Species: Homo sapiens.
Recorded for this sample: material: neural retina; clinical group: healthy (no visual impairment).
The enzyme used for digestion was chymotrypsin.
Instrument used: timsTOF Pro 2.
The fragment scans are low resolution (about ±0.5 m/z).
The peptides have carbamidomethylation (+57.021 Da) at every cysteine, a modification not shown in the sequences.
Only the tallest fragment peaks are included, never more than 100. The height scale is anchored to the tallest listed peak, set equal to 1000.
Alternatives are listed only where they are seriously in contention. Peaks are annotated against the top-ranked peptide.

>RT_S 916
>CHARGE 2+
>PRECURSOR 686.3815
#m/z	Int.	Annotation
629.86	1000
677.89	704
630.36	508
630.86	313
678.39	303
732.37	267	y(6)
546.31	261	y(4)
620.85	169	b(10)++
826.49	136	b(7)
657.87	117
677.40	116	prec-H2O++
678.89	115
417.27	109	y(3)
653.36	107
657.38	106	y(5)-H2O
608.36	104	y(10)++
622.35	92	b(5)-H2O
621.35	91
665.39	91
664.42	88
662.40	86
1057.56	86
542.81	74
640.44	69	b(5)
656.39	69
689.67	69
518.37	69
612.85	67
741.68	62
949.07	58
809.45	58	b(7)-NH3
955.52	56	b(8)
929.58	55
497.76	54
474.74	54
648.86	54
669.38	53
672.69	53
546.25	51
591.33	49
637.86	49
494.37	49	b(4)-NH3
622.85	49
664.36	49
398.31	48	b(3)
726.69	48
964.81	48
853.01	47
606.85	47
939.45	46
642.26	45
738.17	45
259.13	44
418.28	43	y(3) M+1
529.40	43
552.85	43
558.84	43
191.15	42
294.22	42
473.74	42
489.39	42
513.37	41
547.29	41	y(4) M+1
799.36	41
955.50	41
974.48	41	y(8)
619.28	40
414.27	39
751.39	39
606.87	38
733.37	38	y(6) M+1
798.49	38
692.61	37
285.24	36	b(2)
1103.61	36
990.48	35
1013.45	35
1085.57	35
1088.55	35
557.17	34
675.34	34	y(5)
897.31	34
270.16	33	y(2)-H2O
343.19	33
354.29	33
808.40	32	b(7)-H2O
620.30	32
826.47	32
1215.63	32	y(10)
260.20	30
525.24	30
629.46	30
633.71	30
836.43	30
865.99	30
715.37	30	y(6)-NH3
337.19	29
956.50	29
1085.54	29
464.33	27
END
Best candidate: RKLLEGEEERL
Probability: 99%
Modified residues: none
Chemical formula: C58H102N18O20
Precursor mass error: -2.4 ppm
Explained intensity: 24%
Cleavages seen: 8 of 10
Observed mass: 1370.748 Da
Order taken from the database: L4-E5, E9-R10